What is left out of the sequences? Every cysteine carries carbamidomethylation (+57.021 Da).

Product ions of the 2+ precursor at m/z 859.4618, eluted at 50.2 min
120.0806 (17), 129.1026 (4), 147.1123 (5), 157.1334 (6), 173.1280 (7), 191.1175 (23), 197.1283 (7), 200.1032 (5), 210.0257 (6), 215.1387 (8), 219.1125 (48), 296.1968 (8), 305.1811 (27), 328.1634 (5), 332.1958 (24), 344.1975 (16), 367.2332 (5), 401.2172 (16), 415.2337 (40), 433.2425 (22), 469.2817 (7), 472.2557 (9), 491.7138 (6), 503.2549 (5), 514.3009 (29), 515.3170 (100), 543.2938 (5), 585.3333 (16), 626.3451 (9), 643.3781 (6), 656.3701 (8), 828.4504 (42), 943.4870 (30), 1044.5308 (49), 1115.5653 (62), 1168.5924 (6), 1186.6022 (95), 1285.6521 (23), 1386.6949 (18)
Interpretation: AFLTVAATDGQQPLSAK
Conf.: 99%
Mods: none; Calculated monoisotopic mass: 1716.9046 Da; Precursor mass error: +2.6 ppm; Explained intensity: 82%; Bonds covered: 12 of 16; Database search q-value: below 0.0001; Protein: Phosphate-binding protein (RAM_46195, A0A9R0P7J7); Protein positions: 339-355
Ions assigned:
120.0806 → Imm-F
129.1026 → y1-H2O
147.1123 → y1
191.1175 → a2
197.1283 → int LT-H2O
215.1387 → int LT
219.1125 → b2
305.1811 → y3
332.1958 → b3
415.2337 → b4-H2O
433.2425 → b4
514.3009 → b5-H2O
515.3170 → y5
585.3333 → b6-H2O
626.3451 → y6-NH3
643.3781 → y6
656.3701 → b7-H2O
828.4504 → y8
943.4870 → y9
1044.5308 → y10
1115.5653 → y11
1168.5924 → y12-H2O
1186.6022 → y12

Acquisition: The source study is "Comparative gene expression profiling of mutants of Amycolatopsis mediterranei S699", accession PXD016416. The biological material was derived from Amycolatopsis mediterranei S699. Experimental condition: material: cells. Digestion enzyme: trypsin. Data acquired on Q Exactive.